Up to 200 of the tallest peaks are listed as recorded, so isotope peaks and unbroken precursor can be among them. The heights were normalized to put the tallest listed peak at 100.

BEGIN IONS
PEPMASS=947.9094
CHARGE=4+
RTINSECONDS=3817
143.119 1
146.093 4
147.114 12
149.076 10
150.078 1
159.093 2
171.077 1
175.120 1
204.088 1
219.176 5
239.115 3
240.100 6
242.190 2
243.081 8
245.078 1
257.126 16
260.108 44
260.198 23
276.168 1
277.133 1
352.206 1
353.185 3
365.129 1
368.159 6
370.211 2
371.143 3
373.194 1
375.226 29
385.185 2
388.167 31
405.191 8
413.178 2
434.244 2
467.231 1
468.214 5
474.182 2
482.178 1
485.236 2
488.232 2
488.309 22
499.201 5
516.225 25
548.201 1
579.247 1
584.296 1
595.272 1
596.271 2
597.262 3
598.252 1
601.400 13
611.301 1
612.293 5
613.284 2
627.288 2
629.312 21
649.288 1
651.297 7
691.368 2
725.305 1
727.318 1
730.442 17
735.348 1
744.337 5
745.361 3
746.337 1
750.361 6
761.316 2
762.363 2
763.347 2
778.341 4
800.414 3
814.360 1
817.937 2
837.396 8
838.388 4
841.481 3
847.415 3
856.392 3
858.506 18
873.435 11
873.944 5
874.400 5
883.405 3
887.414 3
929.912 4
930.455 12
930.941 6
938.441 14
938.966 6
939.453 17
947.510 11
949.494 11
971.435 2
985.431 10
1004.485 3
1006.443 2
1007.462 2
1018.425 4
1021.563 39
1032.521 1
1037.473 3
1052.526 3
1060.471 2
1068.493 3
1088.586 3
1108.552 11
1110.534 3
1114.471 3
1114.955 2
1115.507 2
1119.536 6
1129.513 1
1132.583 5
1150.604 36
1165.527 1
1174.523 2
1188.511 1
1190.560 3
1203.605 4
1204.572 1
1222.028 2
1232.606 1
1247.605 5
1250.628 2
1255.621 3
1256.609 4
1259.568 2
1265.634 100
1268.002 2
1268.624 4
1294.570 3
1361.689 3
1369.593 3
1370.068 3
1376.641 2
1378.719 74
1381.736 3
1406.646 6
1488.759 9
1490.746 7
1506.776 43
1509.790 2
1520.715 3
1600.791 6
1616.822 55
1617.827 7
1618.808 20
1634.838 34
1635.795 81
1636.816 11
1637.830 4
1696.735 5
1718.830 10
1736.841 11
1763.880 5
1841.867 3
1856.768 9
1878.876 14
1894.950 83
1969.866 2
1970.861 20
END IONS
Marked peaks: 175.120 y1+ +R; 276.168 y2+ +T; 651.297 y5+ +C(+57.02)QS; 750.361 y6+ +V; 837.396 y7+ +S; 938.441 y8+ +T; 1108.552 y10+ +GI; 1255.621 y11+ +F; 1294.570 y22++; 1696.735 b15+; 1856.768 b16+ +C(+57.02); 1969.866 b17+ +L; 985.431 b17++; 725.305 b12-H2O++
Candidate sequences:
1. (+57.02)-GPC(+57.02)PDGHFYLEHSAAC(+57.02)LPC(+57.02)FC(+57.02)FGITSVC(+57.02)QSTR 0.30
Measured neutral mass: 3787.608 Da

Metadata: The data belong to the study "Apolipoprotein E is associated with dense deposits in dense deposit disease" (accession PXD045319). Taxonomy: Homo sapiens. Sample conditions: material: laser-microdissected glomeruli (FFPE kidney biopsy); clinical group: dense deposit disease. The proteins underwent trypsin digestion.